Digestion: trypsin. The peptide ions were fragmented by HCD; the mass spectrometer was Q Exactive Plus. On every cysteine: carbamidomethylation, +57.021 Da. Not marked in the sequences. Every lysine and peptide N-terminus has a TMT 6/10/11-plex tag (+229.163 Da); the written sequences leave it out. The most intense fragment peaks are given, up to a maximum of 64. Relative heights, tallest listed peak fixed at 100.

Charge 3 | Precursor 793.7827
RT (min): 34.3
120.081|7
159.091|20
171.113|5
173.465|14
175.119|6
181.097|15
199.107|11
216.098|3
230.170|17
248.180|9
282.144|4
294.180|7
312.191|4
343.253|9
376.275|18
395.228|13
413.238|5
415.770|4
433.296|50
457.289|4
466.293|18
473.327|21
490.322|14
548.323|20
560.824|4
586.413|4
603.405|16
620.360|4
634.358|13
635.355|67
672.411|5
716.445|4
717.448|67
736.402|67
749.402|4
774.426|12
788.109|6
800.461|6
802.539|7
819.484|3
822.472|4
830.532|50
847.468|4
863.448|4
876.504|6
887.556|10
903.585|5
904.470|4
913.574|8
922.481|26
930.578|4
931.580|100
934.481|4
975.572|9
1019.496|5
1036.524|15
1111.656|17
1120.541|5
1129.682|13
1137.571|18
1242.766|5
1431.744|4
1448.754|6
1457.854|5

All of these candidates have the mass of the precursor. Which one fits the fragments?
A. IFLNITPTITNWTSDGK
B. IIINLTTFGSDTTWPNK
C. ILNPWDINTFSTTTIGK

A fits best. Matched b and y ions: 18 for A, 3 for B and 3 for C.

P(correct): 99%
Fragment ions: y1 = 376.275 | y2 = 433.296 | y3 = 548.323 | y4 = 635.355 | y5 = 736.402 | y6 = 922.481 | y7 = 1036.524 | y8 = 1137.571 | y11 = 1448.754 | b1 = 343.253 | b2 = 490.322 | b3 = 603.405 | b4 = 717.448 | b5 = 830.532 | b6 = 931.580 | b8 = 1129.682 | b9 = 1242.766 | b11 = 1457.854 | y6-H2O = 904.470 | y7-NH3 = 1019.496 | y8-NH3 = 1120.541 | b6-H2O = 913.574 | a5 = 802.539 | a6 = 903.585 | precursor-NH3(3+) = 788.109 | internal TP-CO = 171.113 | internal TP-H2O = 181.097 | internal TP = 199.107 | internal TN = 216.098 | internal ITP-H2O = 294.180 | internal ITP = 312.191 | internal ITPT = 413.238 | imm F = 120.081 | imm W = 159.091 | whole tag = 230.170